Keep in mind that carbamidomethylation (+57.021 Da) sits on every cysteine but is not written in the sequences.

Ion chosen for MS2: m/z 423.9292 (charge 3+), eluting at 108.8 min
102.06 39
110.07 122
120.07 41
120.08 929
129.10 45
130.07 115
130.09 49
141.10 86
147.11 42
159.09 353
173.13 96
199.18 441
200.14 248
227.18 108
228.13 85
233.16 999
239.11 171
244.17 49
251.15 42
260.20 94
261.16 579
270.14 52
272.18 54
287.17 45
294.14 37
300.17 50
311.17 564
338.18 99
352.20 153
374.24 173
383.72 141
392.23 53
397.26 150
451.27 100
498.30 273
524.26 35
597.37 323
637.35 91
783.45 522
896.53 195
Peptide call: IFLLWVTHIK
ID confidence: confident
Mass error: +1.0 ppm
Cleavages seen: 8 of 9
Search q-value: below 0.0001
Assigned peaks: y1 +K 147.11; y2 +I 260.20; y3 +H 397.26; y4 +T 498.30; y5 +V 597.37; y6 +W 783.45; y6^2 392.23; y7 +L 896.53; b2 +IF 261.16; b3 +L 374.24; y1-H2O 129.10; y1-NH3 130.09; y6-NH3^2 383.72; a2 233.16; LL-CO internal 199.18; LL internal 227.18; TH internal 239.11; HI internal 251.15; LW-CO internal 272.18; LW internal 300.17; VTH internal 338.18; THI internal 352.20; VTHI internal 451.27; WVTH internal 524.26; imm. H 110.07; imm. F 120.08; imm. W 159.09

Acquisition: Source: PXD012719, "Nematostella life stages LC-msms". Species sampled: Nematostella vectensis. The proteins had been digested by trypsin. Mass spectrometer Q Exactive, fragmentation HCD.